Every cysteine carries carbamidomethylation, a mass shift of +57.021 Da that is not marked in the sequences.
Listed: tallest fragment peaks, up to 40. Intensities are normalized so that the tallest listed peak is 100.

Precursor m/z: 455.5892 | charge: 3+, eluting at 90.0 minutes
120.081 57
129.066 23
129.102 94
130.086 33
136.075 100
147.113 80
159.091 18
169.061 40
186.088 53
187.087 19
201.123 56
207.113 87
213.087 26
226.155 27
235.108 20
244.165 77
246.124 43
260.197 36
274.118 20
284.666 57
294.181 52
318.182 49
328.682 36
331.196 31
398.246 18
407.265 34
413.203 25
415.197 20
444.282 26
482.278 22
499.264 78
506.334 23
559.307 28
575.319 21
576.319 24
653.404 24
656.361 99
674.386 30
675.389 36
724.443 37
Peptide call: SWKPPIPDLSPK 0.99
Calculated monoisotopic mass: 1363.7500 Da
Intensity explained: 44%
Bond coverage: 9 of 11
Precursor neutral mass: 1363.746 Da
Order taken from the database: S1-W2, P5-I6
Fragment ions:
120.081 57 unknown
129.066 23 unknown
129.102 94 y1-18
130.086 33 y1-17
136.075 100 unknown
147.113 80 y1
159.091 18 W immonium
169.061 40 unknown
186.088 53 unknown
187.087 19 unknown
201.123 56 unknown
207.113 87 unknown
213.087 26 unknown
226.155 27 y2-18
235.108 20 unknown
244.165 77 y2
246.124 43 a2
260.197 36 unknown
274.118 20 b2
284.666 57 unknown
294.181 52 unknown
318.182 49 unknown
328.682 36 y6^2
331.196 31 y3
398.246 18 unknown
407.265 34 unknown
413.203 25 internal-PDLS
415.197 20 unknown
444.282 26 y4
482.278 22 y9^2
499.264 78 b4
506.334 23 unknown
559.307 28 y5
575.319 21 unknown
576.319 24 unknown
653.404 24 unknown
656.361 99 y6
674.386 30 unknown
675.389 36 unknown
724.443 37 unknown

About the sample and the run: The sample was taken from Dreissena rostriformis bugensis. Experimental condition: material: digestive gland. Enzymatic digestion was performed using trypsin. Instrument for these spectra: Q Exactive HF-X.